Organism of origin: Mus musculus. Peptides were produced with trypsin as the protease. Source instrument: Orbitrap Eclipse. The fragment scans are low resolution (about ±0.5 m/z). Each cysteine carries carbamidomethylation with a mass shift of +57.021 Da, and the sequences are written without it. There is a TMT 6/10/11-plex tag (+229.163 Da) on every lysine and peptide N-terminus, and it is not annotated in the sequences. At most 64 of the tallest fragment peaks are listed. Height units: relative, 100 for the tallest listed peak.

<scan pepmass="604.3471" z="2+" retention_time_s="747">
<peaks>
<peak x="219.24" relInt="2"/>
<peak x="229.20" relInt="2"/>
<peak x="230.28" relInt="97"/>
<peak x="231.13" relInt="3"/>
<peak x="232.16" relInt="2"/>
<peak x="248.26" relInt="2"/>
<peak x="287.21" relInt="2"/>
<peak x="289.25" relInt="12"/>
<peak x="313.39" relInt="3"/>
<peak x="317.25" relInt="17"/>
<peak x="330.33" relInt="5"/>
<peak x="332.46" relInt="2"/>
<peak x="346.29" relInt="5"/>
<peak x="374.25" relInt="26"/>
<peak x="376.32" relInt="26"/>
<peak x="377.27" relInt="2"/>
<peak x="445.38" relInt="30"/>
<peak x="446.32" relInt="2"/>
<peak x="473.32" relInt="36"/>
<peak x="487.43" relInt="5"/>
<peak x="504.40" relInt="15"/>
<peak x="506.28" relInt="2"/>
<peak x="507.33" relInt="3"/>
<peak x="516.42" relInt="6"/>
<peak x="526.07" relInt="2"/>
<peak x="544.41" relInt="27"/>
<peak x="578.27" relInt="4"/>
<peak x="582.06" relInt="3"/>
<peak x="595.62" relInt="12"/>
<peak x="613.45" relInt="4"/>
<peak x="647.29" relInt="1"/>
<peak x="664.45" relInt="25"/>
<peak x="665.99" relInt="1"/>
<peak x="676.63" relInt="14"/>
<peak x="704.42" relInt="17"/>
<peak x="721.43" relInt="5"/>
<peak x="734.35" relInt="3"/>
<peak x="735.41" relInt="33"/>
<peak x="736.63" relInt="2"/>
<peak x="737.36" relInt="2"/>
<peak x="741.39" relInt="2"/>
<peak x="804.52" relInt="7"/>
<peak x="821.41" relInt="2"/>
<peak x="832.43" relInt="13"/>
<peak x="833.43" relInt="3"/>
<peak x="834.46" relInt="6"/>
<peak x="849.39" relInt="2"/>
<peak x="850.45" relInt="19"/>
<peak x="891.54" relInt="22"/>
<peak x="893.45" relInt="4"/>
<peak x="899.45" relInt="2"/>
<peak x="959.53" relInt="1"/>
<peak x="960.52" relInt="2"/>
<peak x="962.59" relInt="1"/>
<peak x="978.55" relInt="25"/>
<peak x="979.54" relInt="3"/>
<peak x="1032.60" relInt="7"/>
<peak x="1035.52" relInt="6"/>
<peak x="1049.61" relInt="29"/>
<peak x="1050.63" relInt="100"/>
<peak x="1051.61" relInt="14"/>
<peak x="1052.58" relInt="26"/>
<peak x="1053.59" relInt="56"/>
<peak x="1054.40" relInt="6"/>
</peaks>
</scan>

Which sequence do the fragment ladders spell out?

The neutral mass calculated from the precursor m/z 604.3471 and charge 2+ is 1206.680 Da.

Reading the y ions from the C-terminus, with water plus a proton (19.018) as the start:
y1 376.32: +357.30 = K(+229.16)
y2 504.40: +128.08 = Q
y3 664.45: +160.05 = C(+57.02)
y4 735.41: +70.96 = A
y5 834.46: +99.05 = V
y6 891.54: +57.08 = G
From the end of the y ladder to the whole peptide (MH+): 316.15 = S with the terminal +229.16

b series, read from the N-terminus, beginning at a proton (1.007):
b1 317.25: +316.24 = S with the terminal +229.16
b2 374.25: +57.00 = G
b3 473.32: +99.07 = V
b4 544.41: +71.09 = A
b5 704.42: +160.01 = C(+57.02)
b6 832.43: +128.01 = Q
What is left from the last b ion to MH+ less water: 357.25 = K(+229.16)

Answer: the peptide is SGVACQK, with calculated mass 1206.680 Da.

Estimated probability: 99%
Peak labels:
473.32,b3
735.41,y4
445.38,a3
544.41,b4
374.25,b2
376.32,y1
664.45,y3
891.54,y6
317.25,b1
704.42,b5
504.40,y2
832.43,b6
289.25,a1
595.62,parent-H2O²⁺
804.52,a6
834.46,y5
516.42,a4
346.29,a2
487.43,y2-NH3
833.43,b6 isotope
377.27,y1 isotope